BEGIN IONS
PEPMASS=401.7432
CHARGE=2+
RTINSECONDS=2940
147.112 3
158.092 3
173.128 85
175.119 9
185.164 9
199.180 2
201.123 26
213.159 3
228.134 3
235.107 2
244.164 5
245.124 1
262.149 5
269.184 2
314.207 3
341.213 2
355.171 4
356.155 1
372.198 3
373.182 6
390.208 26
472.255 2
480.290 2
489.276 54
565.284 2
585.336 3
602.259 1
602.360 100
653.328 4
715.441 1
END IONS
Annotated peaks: 175.119 -> y1+, 262.149 -> y2+, 390.208 -> y3+, 489.276 -> y4+, 602.360 -> y5+, 715.441 -> y6+, 201.123 -> b2+, 314.207 -> b3+, 158.092 -> y1-NH3+, 245.124 -> y2-NH3+, 372.198 -> y3-H2O+, 373.182 -> y3-NH3+, 472.255 -> y4-NH3+, 585.336 -> y5-NH3+, 173.128 -> a2+, 185.164 -> internal LV-CO, 213.159 -> internal LV, 228.134 -> internal VQ
Best hit: SLLVQSR
Chance of being right: 0.99
Chemical formula: C34H63N11O11
Monoisotopic mass: 801.4709 Da
Intensity explained: 92%
Backbone bonds with an ion: 6 of 6
Organism: Rattus norvegicus
Observed mass: 801.472 Da

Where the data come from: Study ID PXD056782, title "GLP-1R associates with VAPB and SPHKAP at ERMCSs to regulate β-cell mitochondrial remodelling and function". The specimen is from Rattus norvegicus. The study asks how the activated GLP-1 receptor in pancreatic beta cells links to mitochondrial remodelling. Anti-FLAG co-immunoprecipitates from rat INS-1 832/3 cells stably expressing SNAP/FLAG-tagged human GLP-1R were analysed by label-free LC-MS/MS to define receptor interactors under vehicle versus brief agonist stimulation. Peptides were generated by digestion with trypsin. Acquisition details: instrument Q Exactive, fragmentation HCD.